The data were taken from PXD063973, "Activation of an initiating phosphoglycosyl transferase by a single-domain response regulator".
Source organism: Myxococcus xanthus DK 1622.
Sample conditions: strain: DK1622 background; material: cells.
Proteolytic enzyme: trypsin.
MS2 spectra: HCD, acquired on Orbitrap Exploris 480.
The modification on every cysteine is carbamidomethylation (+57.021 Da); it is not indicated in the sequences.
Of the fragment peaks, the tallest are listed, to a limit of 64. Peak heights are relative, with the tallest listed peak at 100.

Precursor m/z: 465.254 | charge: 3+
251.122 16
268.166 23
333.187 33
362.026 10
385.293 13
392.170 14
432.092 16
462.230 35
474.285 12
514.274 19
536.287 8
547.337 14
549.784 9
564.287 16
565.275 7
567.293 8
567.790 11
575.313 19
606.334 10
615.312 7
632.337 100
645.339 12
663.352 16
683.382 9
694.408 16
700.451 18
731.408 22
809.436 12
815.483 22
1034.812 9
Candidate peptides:
#1 FTFPAVVGLEASR (0.99)
Modified residues: none | Molecular formula: C65H100N16O18 | Intensity explained: 54% | Bond coverage: 6 of 12 | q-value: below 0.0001 | Species: Myxococcus xanthus | Neutral mass: 1392.740 Da | Order not shown by the fragments: F1-A5, A11-R13
Annotated peaks: 333.187 -> y3; 462.230 -> y4; 575.313 -> y5; 632.337 -> y6; 731.408 -> y7; 564.287 -> b5; 663.352 -> b6; 615.312 -> y6-NH3; 645.339 -> b6-H2O; 536.287 -> a5; 268.166 -> internal PAV